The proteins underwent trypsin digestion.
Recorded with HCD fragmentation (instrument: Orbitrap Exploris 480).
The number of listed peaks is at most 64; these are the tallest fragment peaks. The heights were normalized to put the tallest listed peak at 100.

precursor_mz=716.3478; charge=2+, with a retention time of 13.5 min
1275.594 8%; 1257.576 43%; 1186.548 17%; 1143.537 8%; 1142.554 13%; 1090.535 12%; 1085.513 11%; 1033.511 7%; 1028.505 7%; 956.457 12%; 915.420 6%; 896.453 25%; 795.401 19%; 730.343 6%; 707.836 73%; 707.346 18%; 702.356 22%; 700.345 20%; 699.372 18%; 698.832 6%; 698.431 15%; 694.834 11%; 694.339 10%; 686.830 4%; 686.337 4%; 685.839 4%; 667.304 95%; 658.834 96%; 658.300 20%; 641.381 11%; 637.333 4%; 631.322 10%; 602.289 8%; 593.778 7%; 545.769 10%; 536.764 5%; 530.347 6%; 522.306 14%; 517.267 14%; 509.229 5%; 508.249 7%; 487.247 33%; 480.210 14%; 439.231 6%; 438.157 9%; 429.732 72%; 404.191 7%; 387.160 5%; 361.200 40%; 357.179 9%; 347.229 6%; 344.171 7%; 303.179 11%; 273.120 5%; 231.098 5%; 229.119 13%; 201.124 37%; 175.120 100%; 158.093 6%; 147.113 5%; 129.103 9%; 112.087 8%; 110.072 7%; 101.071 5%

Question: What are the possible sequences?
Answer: DITEDRANLNDR
Assignment confidence: 99%

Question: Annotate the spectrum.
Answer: 112.087 (immonium R-NH3), 158.093 (y1-NH3), 175.120 (y1), 201.124 (a2), 229.119 (b2), 231.098 (int. TE), 273.120 (y2-NH3), 387.160 (y3-NH3), 404.191 (y3), 429.732 (y7(2+)), 487.247 (y8(2+)), 593.778 (y10-NH3(2+)), 602.289 (y10(2+)), 631.322 (y5), 658.834 (y11(2+)), 702.356 (y6), 707.346 (precursor-H2O(2+)), 707.836 (precursor-NH3(2+)), 730.343 (b6), 915.420 (b8), 956.457 (y8-NH3), 1028.505 (b9), 1142.554 (b10), 1186.548 (y10-NH3), 1257.576 (b11)

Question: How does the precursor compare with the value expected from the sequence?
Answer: The calculated m/z comes out at 716.3448, for an error of +4.2 ppm.

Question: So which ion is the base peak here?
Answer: m/z 175.120 = y1; the last residue (R), charge 1+.